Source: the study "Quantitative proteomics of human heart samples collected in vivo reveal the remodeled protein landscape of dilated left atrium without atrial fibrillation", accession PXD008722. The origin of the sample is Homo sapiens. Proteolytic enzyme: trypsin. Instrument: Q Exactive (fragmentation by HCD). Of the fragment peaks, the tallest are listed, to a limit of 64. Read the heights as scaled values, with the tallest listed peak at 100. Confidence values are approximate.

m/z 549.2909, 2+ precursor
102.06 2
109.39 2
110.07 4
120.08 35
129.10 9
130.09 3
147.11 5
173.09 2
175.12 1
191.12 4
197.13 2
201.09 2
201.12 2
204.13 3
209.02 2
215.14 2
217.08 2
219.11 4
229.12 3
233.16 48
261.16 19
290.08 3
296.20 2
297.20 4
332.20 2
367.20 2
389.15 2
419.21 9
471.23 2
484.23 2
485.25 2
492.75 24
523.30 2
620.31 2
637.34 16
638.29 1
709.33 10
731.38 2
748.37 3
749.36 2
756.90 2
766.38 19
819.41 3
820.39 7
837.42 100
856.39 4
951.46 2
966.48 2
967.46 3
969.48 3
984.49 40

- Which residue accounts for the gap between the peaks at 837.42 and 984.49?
  Spacing 147.07 -> phenylalanine (F), residue mass 147.07.

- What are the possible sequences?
  IFAENRYGK (prob. 99%)

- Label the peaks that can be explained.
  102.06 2 immonium E
109.39 2 n/a
110.07 4 n/a
120.08 35 immonium F
129.10 9 y1-H2O
130.09 3 y1-NH3
147.11 5 y1
173.09 2 int AE-CO
175.12 1 n/a
191.12 4 int FA-CO
197.13 2 n/a
201.09 2 int AE
201.12 2 n/a
204.13 3 y2
209.02 2 n/a
215.14 2 n/a
217.08 2 n/a
219.11 4 int FA
229.12 3 n/a
233.16 48 a2
261.16 19 b2
290.08 3 n/a
296.20 2 n/a
297.20 4 n/a
332.20 2 b3
367.20 2 y3
389.15 2 n/a
419.21 9 y7^2
471.23 2 int AENR
484.23 2 y8-NH3^2
485.25 2 n/a
492.75 24 y8^2
523.30 2 y4
620.31 2 y5-NH3
637.34 16 y5
638.29 1 n/a
709.33 10 n/a
731.38 2 b6
748.37 3 y6-H2O
749.36 2 y6-NH3
756.90 2 n/a
766.38 19 y6
819.41 3 y7-H2O
820.39 7 y7-NH3
837.42 100 y7
856.39 4 n/a
951.46 2 b8
966.48 2 y8-H2O
967.46 3 y8-NH3
969.48 3 n/a
984.49 40 y8

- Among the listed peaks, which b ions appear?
  b2, b3, b6 and b8.

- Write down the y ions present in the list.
  y1, y2, y3, y4, y5, y6, y7 and y8.

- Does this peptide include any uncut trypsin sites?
  Yes; the enzyme missed 1, after R6.

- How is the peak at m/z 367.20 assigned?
  The signal at m/z 367.20 is annotated y3: the last 3 residues (YGK), charge 1+.